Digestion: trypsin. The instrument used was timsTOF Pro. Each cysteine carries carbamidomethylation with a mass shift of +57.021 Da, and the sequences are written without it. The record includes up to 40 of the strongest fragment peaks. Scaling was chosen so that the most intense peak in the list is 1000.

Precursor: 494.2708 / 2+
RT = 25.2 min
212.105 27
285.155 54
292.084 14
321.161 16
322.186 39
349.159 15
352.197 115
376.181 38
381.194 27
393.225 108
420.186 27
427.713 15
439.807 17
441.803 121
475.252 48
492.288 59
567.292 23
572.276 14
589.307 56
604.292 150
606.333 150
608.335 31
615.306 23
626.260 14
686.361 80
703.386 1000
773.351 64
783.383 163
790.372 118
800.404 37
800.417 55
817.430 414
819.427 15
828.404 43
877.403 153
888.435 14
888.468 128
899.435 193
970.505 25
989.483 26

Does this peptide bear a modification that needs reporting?
No reportable modification.

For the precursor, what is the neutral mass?
986.527 Da = 2 × (m/z − 1.00728).

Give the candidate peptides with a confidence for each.
VANPNVAFR
Est. probability: 99%

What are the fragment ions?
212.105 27 unknown
285.155 54 b(3)
292.084 14 unknown
321.161 16 unknown
322.186 39 y(2)
349.159 15 unknown
352.197 115 y(6)²⁺
376.181 38 unknown
381.194 27 unknown
393.225 108 y(3)
420.186 27 unknown
427.713 15 unknown
439.807 17 unknown
441.803 121 unknown
475.252 48 unknown
492.288 59 y(4)
567.292 23 unknown
572.276 14 unknown
589.307 56 y(5)-NH3
604.292 150 unknown
606.333 150 y(5)
608.335 31 unknown
615.306 23 unknown
626.260 14 unknown
686.361 80 y(6)-NH3
703.386 1000 y(6)
773.351 64 unknown
783.383 163 unknown
790.372 118 unknown
800.404 37 y(7)-NH3
800.417 55 unknown
817.430 414 y(7)
819.427 15 unknown
828.404 43 unknown
877.403 153 unknown
888.435 14 unknown
888.468 128 y(8)
899.435 193 unknown
970.505 25 unknown
989.483 26 unknown